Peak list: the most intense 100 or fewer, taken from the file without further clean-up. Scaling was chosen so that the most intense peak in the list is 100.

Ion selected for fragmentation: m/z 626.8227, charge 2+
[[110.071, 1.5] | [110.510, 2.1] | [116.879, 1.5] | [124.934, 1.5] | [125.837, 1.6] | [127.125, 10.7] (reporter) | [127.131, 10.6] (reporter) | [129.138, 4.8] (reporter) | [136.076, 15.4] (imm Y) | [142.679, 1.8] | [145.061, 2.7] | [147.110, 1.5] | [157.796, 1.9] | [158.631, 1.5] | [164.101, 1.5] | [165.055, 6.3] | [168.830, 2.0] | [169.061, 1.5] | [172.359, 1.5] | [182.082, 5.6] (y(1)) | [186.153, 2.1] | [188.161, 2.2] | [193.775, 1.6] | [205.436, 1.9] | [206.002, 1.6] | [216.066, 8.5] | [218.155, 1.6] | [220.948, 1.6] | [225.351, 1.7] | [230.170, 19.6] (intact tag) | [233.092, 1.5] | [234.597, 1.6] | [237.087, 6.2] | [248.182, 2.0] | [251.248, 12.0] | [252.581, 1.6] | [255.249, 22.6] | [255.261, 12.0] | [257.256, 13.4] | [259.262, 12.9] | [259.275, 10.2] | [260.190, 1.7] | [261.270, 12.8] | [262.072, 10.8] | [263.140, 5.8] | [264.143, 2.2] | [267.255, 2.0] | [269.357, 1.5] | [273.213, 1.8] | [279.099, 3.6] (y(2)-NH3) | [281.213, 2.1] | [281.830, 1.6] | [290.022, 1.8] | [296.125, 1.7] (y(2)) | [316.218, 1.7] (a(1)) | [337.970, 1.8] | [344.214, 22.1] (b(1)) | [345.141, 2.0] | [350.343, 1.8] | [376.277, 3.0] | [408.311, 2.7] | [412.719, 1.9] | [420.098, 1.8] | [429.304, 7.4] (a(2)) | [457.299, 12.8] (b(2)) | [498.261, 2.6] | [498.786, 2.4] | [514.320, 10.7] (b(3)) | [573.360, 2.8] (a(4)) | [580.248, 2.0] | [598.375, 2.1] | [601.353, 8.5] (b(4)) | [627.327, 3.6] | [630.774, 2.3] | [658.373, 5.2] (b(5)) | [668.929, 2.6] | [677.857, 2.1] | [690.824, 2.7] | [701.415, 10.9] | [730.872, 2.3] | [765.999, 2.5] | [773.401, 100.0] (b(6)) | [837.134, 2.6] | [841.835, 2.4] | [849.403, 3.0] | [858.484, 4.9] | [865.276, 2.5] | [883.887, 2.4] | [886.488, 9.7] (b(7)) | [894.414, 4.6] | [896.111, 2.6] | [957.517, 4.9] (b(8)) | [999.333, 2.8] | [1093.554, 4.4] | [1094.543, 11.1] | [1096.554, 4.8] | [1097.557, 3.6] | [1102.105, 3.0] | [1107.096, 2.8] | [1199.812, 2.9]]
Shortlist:
1. (tmt)-NIGSGDIANY	99%
Elemental formula: C51[13C]4H86N13[15N]O19
Theoretical neutral mass: 1251.6298 Da
Precursor mass error: +0.8 ppm
Share of listed intensity explained: 46%
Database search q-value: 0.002
From protein: Hemicentin (MGAL_10B047027, A0A8B6FU41)
Location: 2017-2026
Protein's organism: Mytilus galloprovincialis
Neutral mass: 1251.631 Da
Order not fixed by the main ion series: none

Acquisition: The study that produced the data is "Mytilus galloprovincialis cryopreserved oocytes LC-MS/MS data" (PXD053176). Organism of origin: Mytilus galloprovincialis. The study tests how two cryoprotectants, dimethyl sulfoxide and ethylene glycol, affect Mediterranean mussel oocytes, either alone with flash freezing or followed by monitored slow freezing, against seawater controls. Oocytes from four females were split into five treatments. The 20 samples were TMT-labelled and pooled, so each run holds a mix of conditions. Conditions of this sample: material: oocytes; multiplexed conditions: seawater control, DMSO 1.5 M, ethylene glycol 1.5 M, each cryoprotectant with flash freezing or monitored slow freezing; fraction: 2. Proteins were cut into peptides with trypsin. What were the spectra measured on? LTQ Orbitrap Elite.